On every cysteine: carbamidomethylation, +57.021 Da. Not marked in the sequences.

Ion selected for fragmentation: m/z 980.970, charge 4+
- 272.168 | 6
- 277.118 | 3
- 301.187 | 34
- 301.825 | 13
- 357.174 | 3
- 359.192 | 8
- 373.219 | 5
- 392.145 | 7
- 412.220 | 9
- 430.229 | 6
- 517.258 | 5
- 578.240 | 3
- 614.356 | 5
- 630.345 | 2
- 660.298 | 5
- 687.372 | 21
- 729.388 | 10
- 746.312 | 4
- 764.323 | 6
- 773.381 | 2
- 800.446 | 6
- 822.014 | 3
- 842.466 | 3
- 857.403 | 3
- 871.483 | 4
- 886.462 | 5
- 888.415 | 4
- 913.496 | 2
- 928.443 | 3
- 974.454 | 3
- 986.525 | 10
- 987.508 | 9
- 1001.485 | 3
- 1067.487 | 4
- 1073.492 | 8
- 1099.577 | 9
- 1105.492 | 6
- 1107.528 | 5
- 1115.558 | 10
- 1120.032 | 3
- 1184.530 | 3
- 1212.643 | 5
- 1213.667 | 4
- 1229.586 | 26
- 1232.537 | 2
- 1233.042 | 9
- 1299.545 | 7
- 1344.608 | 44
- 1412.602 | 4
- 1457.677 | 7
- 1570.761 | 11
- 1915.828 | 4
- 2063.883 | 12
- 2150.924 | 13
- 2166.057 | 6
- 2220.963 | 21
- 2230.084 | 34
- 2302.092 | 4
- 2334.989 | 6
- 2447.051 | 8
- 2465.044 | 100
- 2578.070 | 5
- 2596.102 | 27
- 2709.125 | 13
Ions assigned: 301.187 (y3), 430.229 (y4), 517.258 (y5), 630.345 (y6), 687.372 (y7), 800.446 (y8), 871.483 (y9), 986.525 (y10), 357.174 (b4), 1915.828 (b17), 2220.963 (b20), 2334.989 (b21), 1232.537 (b22^2), 822.014 (b22^3), 412.220 (y4-18), 2447.051 (b22-17), 2578.070 (b23-17), 1233.042 (b22^2+i)
Hits:
#1 EAGVKPSDFAVCELHDCFSANEMILIDALGLSEPGK isolated at M+1	more likely than not
#2 EAGVKPSDFAVCELHDCFSAN(deam)EMILIDALGLSEPGK	less likely
Either deamidation, or the instrument picked a heavier isotope.
Precursor neutral mass: 3919.851 Da (M+1 peak)

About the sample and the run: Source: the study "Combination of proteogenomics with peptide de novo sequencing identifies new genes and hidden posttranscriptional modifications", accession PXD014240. The sample under study is from Sordaria macrospora. Recorded for this sample: strain: R19027 (wild type); genotype: wild type; genome: PRJNA391581; material: mycelium; time: 7 days; medium: BMM liquid medium; method: trypsin digestion, pH 8. The protease here was trypsin.